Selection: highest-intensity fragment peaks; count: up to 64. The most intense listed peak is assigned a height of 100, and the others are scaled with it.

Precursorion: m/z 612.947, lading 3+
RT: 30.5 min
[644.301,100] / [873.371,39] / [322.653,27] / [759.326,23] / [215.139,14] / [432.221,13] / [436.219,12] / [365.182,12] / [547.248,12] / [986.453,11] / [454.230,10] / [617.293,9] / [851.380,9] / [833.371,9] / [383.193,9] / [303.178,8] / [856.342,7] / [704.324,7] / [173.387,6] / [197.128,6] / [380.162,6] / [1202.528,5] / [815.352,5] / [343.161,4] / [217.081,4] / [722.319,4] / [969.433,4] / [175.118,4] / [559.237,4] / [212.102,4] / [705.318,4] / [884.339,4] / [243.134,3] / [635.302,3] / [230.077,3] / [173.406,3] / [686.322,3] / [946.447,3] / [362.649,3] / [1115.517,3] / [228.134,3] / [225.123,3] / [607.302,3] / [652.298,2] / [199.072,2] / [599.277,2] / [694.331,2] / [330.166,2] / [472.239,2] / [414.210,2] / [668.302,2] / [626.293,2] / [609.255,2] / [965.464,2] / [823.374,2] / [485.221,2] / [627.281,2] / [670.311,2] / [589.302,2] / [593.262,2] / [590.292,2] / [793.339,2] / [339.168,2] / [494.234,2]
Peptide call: EIGTAYSELNDPDEQR
Probability: 99%
Calculated monoisotopic mass: 1835.8174 Da
Explained intensity: 79%
Bond coverage: 11 of 15
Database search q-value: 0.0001
Measured neutral mass: 1835.819 Da
Peak identities: 175.118 [y1] | 199.072 [internal-SE-H2O] | 215.139 [a2] | 217.081 [internal-SE] | 225.123 [b2-H2O] | 228.134 [internal-LN] | 230.077 [internal-ND] | 243.134 [b2] | 303.178 [y2] | 322.653 [y5++] | 330.166 [internal-SEL] | 343.161 [internal-LND] | 380.162 [y6++] | 383.193 [b4-H2O] | 414.210 [y3-H2O] | 432.221 [y3] | 454.230 [b5-H2O] | 472.239 [b5] | 485.221 [y8-NH3++] | 547.248 [y4] | 593.262 [y10-NH3++] | 617.293 [b6-H2O] | 626.293 [y5-H2O] | 627.281 [y5-NH3] | 635.302 [b6] | 644.301 [y5] | 704.324 [b7-H2O] | 759.326 [y6] | 833.371 [b8-H2O] | 851.380 [b8] | 856.342 [y7-NH3] | 873.371 [y7] | 946.447 [b9-H2O] | 969.433 [y8-NH3] | 986.453 [y8] | 1202.528 [y10]

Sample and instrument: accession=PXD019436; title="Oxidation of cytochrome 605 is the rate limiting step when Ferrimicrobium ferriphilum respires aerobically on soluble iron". The biological source of the sample is Ferrimicrobium acidiphilum DSM 19497. Conditions of this sample: run type: fraction series; strain: DSM 19497; material: cells; fraction: basic reverse phase fraction 02. The peptides result from digestion with trypsin. Instrument used: Orbitrap Fusion. Fragmentation used: HCD.